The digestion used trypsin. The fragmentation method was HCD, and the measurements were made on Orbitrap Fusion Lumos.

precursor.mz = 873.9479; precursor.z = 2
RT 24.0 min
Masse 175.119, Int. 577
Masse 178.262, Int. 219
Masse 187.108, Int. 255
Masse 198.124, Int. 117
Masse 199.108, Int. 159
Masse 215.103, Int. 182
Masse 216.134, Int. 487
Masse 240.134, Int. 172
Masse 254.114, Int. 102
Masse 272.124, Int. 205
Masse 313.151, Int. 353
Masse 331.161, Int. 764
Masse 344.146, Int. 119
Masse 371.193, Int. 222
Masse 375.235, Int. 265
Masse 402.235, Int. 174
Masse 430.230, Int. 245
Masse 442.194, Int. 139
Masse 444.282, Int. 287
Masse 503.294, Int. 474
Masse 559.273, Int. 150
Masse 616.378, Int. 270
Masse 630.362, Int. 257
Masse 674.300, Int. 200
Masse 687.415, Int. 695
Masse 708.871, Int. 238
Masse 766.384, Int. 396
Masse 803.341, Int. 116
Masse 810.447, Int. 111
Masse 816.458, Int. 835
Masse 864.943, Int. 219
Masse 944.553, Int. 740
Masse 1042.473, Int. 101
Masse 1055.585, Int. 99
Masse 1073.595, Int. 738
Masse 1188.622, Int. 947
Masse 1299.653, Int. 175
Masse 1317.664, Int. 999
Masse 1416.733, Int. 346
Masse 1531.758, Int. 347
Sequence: SKDVEDEKEAIQSLR
Estimated confidence: very strong
Chemical formula: C72H123N21O29; Intensity explained: 87%; Bond coverage: 12 of 14; Observed mass: 1745.881 Da
Fragment assignments: 175.119 y1, 187.108 internal DV-CO, 198.124 b2-H2O, 199.108 b2-NH3, 215.103 internal DV, 216.134 b2, 313.151 b3-H2O, 331.161 b3, 344.146 internal DVE, 375.235 y3, 402.235 a4, 430.230 b4, 503.294 y4, 559.273 b5, 616.378 y5, 674.300 b6, 687.415 y6, 708.871 y12++, 766.384 y13++, 803.341 b7, 816.458 y7, 864.943 prec-H2O++, 944.553 y8, 1042.473 b9-H2O, 1055.585 y9-H2O, 1073.595 y9, 1188.622 y10, 1299.653 y11-H2O, 1317.664 y11, 1416.733 y12, 1531.758 y13